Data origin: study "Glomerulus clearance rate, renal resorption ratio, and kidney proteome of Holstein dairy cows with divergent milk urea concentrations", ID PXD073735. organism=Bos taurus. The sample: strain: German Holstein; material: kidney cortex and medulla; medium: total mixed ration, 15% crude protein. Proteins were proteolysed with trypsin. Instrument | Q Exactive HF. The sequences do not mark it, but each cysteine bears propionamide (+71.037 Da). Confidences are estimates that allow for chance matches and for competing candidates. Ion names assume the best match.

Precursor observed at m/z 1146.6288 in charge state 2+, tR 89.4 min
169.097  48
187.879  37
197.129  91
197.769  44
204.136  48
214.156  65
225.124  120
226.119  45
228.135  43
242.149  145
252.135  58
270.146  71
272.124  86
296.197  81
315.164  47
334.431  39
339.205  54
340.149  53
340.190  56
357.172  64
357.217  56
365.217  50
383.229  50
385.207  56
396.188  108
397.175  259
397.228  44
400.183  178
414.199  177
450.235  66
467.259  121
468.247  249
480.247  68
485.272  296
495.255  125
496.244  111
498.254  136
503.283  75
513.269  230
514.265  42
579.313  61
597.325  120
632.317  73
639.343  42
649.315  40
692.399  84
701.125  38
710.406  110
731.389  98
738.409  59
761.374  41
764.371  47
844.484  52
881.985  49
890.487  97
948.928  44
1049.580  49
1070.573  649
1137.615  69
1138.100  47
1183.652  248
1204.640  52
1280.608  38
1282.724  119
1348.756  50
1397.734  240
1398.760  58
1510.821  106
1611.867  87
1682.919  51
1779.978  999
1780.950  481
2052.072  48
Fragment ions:
y(2) +GK: 204.136
y(5) +AVE: 503.283
y(6) +E: 632.317
y(7) +V: 731.389
y(8) +I: 844.484
y(10) +PE: 1070.573
y(11) +L: 1183.652
y(12) +V: 1282.724
y(13) +D: 1397.734
y(14) +I: 1510.821
y(15) +T: 1611.867
y(16) +A: 1682.919
y(17) +P: 1779.978
y(17)^2: 890.487
b(2) +QL: 242.149
b(3) +D: 357.172
b(4) +G: 414.199
b(5) +V: 513.269
y(3)-H2O: 315.164
y(5)-H2O: 485.272
y(17)-NH3^2: 881.985
b(2)-NH3: 225.124
b(3)-NH3: 340.149
b(4)-H2O: 396.188
b(4)-NH3: 397.175
b(5)-H2O: 495.255
b(5)-NH3: 496.244
b(12)-H2O: 1204.640
a(2): 214.156
p-H2O^2: 1137.615
p-NH3^2: 1138.100
internal-PA: 169.097
internal-VP: 197.129
internal-PAT-H2O: 252.135
internal-PAT: 270.146
internal-DGV: 272.124
internal-PATI: 383.229
internal-LDGV: 385.207
internal-PATID: 498.254
internal-PATIDV: 597.325
Candidate: QLDGVPATIDVLPEIVEAVEGK
Estimated probability: 0.90
Monoisotopic mass: 2291.2260 Da
Mass error: +7.4 ppm
Intensity explained: 69%
Cleavages seen: 16 of 21
From protein: (S)-2-hydroxy-acid oxidase (HAO1, E1BC79)
Organism: Bos taurus